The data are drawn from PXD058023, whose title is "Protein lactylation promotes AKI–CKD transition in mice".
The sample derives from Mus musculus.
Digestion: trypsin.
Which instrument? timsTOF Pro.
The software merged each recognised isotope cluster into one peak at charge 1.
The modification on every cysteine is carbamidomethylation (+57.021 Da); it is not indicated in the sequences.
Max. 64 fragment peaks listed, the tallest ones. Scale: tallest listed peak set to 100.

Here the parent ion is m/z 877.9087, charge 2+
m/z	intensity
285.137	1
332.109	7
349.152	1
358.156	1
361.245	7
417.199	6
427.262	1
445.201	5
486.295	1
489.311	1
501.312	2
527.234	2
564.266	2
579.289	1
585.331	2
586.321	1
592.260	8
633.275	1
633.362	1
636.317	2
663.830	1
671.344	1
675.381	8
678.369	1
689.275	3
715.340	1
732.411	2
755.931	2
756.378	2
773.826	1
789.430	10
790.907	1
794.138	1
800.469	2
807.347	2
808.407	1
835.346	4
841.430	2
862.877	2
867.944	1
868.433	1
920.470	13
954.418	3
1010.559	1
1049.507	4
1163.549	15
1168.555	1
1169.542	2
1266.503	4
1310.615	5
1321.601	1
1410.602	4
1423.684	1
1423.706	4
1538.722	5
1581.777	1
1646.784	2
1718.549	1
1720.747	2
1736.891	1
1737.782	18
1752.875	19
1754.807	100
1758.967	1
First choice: SEDLFNEMNWQK(hib)K
P(correct): 85%
Other candidates: none found
Modified residues: hydroxyisobutyrylation on K12
Molecular formula: C77H115N19O26S
Calculated mass: 1753.7981 Da
Error: +2.7 ppm
Cleavages seen: 10 of 12
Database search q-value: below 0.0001
Protein match: Inositol 1,4,5-trisphosphate-gated calcium channel ITPR1 (Itpr1, P11881)
Position in protein: 2246-2258
Organism: Mus musculus
Order not shown by the fragments: S1-E2, K12-K13
Fragment matches: 1754.81 (precursor); 1163.55 (y8); 920.47 (y6); 789.43 (y5); 675.38 (y4); 592.26 (b5); 332.11 (b3); 361.25 (y2); 1538.72 (y11); 1310.62 (y9); 1423.71 (y10); 1049.51 (y7); 1266.50 (b10); 835.35 (b7); 689.28 (b6-NH3); 807.35 (a7); 564.27 (a5)